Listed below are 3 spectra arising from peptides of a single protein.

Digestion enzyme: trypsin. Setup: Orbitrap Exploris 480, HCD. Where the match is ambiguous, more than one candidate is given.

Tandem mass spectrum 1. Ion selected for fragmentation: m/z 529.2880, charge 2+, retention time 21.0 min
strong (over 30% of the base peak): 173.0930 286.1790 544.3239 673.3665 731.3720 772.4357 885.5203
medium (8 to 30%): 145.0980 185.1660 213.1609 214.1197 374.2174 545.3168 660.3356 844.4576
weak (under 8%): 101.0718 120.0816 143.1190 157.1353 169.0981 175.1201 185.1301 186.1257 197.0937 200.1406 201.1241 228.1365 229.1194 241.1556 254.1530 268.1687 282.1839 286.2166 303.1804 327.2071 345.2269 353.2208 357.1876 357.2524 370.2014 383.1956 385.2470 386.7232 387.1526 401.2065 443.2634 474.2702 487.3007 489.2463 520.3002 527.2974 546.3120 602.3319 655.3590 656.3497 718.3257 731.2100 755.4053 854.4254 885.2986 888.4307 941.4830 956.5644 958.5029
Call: VNLADAEAVR
Match confidence: 0.99
Peak assignments:
ion	m/z
y1	175.1201
a2	186.1257
b2-NH3	197.0937
b2	214.1197
b3	327.2071
y3	345.2269
y7-H2O^2	357.1876
y4	474.2702
y5-H2O	527.2974
y6	660.3356
y7	731.3720
y8	844.4576
y9-NH3	941.4830
y9	958.5029
Looks chimeric with: TAIVEGLAQR, charge 2, m/z 529.31; its peaks: b2 173.0930, b3 286.1790, y2 303.1804, y3 374.2174, b4 385.2470, y4 487.3007, y5 544.3239, y6 673.3665, y7 772.4357, y8 885.5203, y9 956.5644

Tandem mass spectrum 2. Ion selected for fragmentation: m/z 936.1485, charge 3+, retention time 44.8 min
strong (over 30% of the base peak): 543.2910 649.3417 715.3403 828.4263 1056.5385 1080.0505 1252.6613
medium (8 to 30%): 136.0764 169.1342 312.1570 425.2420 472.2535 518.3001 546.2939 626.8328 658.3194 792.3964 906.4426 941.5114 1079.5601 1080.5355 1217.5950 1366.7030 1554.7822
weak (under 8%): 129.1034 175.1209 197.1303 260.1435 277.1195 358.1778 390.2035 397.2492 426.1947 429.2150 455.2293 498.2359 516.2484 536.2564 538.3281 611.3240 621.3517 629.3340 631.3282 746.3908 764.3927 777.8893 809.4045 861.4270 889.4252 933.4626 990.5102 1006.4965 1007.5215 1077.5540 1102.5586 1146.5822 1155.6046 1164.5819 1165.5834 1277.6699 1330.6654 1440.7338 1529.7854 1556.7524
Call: MKEFLPPYASLYNPVDLIGDAPAER
Match confidence: 0.99
Peak assignments:
ion	m/z
Y immonium	136.0764
int. PV-CO	169.1342
y1	175.1209
int. PV	197.1303
b2	260.1435
int. EF	277.1195
int. PVD	312.1570
y7^2	358.1778
int. EFL	390.2035
int. PVDL	425.2420
int. PPYA	429.2150
y4-NH3	455.2293
y4	472.2535
int. PPYAS	516.2484
int. KEFL	518.3001
b4	536.2564
int. PVDLI	538.3281
y5	543.2910
y12^2	626.8328
int. PPYASL	629.3340
b5-H2O	631.3282
b5	649.3417
y6	658.3194
y7	715.3403
b6	746.3908
b13^2	777.8893
y8	828.4263
b16^2	933.4626
y9	941.5114
y10	1056.5385
b9	1077.5540
y20^2	1079.5601
b10-H2O	1146.5822
y11	1155.6046
b10	1164.5819
b10 13C	1165.5834
y12	1252.6613
b11	1277.6699
y13	1366.7030
b12	1440.7338
y14	1529.7854
b13	1554.7822

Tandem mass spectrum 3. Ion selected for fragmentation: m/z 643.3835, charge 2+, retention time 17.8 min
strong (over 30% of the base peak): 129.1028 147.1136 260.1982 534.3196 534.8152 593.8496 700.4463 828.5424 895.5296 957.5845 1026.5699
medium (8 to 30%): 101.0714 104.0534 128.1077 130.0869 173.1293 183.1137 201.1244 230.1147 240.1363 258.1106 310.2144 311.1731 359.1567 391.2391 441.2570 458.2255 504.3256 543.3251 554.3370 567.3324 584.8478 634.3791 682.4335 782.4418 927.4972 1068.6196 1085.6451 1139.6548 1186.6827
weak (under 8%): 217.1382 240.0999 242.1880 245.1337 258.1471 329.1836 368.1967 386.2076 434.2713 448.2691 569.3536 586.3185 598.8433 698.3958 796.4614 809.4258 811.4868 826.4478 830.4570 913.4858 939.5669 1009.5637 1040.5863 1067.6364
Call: VTQEKPVIMIK
Match confidence: 0.99
Peak assignments:
ion	m/z
Q immonium	101.0714
M immonium	104.0534
y1-H2O	129.1028
y1-NH3	130.0869
y1	147.1136
a2	173.1293
b2-H2O	183.1137
b2	201.1244
int. IM-CO	217.1382
int. TQ	230.1147
int. QE-H2O	240.0999
int. EK-H2O	240.1363
y2-H2O	242.1880
int. IM	245.1337
int. QE	258.1106
int. EK	258.1471
y2	260.1982
int. PVI	310.2144
b3-H2O	311.1731
b3	329.1836
int. TQE	359.1567
int. QEK-H2O	368.1967
int. QEK	386.2076
y3	391.2391
int. PVIM	441.2570
b8^2	448.2691
b4	458.2255
y4	504.3256
y9-H2O^2	534.3196
y9-NH3^2	534.8152
y9^2	543.3251
int. PVIMI	554.3370
y10-H2O^2	584.8478
b5	586.3185
y10^2	593.8496
precursor-H2O^2	634.3791
y6	700.4463
b7	782.4418
y7	828.5424
b8	895.5296
y8-H2O	939.5669
y8	957.5845
b9	1026.5699
y9-H2O	1067.6364
y9-NH3	1068.6196
y9	1085.6451
b10	1139.6548
y10	1186.6827

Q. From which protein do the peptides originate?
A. Acyl-CoA synthetase (C3Y92_09500, A0A4P6HLJ4, Solidesulfovibrio carbinolicus).

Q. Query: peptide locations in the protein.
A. VTQEKPVIMIK (233-243), MKEFLPPYASLYNPVDLIGDAPAER (339-363), VNLADAEAVR (546-555).

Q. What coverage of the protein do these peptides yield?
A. 46 of 701 residues covered (7%).